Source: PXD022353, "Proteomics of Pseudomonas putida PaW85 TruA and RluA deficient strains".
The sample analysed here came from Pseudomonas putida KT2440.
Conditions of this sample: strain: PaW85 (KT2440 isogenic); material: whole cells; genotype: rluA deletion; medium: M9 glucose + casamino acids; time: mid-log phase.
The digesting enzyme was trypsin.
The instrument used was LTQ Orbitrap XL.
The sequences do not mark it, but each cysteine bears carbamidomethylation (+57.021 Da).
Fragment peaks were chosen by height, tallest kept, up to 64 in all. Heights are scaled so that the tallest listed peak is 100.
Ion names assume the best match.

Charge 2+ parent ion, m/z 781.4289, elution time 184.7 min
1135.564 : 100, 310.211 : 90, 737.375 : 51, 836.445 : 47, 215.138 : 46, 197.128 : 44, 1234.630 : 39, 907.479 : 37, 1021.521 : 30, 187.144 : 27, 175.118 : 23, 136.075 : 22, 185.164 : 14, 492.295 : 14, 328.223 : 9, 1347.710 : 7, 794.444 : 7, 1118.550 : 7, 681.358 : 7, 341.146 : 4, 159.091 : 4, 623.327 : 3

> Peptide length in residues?
Residue count: 14.

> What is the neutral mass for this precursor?
The neutral mass is 1560.843 Da, from (m/z − 1.00728) × 2.

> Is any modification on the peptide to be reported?
Nope.

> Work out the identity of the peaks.
- y1, 175.118
- a2, 187.144
- b2-H2O, 197.128
- b2, 215.138
- b3-H2O, 310.211
- b3, 328.223
- y4, 492.295
- y5, 623.327
- y6, 737.375
- y7, 836.445
- y8, 907.479
- y9, 1021.521
- y10-NH3, 1118.550
- y10, 1135.564
- y11, 1234.630
- y12, 1347.710

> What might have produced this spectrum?
ITLVNNAVNMGFIR [almost certain, 99%]